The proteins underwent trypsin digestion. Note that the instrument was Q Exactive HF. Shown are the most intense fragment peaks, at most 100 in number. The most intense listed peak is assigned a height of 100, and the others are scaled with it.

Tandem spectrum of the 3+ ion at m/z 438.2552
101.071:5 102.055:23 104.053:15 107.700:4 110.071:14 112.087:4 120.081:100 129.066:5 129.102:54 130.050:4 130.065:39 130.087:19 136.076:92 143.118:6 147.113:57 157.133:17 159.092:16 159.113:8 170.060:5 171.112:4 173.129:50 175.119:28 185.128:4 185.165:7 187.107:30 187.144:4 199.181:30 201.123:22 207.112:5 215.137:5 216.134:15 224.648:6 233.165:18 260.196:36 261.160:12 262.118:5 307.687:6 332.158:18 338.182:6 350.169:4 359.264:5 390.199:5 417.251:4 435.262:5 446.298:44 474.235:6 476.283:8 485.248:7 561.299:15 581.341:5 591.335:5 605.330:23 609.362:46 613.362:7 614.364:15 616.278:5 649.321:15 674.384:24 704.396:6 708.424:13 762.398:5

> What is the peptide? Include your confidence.
SKFLEVYSVLK
Reliability: 99%
Close rivals: n/a

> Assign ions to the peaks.
| m/z | ion |
|---|---|
| 147.11 | y1 +K |
| 260.20 | y2 +L |
| 359.26 | y3 +V |
| 446.30 | y4 +S |
| 609.36 | y5 +Y |
| 708.42 | y6 +V |
| 613.36 | y10^2 |
| 216.13 | b2 +SK |
| 476.28 | b4 +FL |
| 605.33 | b5 +E |
| 704.40 | b6 +V |
| 129.10 | y1-H2O |
| 130.09 | y1-NH3 |
| 215.14 | y4-NH3^2 |
| 159.11 | internal SV-CO |
| 187.11 | internal SV |
| 233.17 | internal FL-CO |
| 261.16 | internal FL |
| 332.16 | internal VYS-H2O |
| 350.17 | internal VYS |
| 390.20 | internal FLE |
| 102.06 | Imm-E |
| 120.08 | Imm-F |
| 136.08 | Imm-Y |

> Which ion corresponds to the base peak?
At m/z 120.081: Imm-F, corresponding to the immonium ion of phenylalanine.

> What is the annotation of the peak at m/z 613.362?
m/z 613.362 is labelled y10^2, which refers to the last 10 residues (KFLEVYSVLK), charge 2+.

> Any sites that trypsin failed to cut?
The missed-cleavage count is 1, with no cut after K2.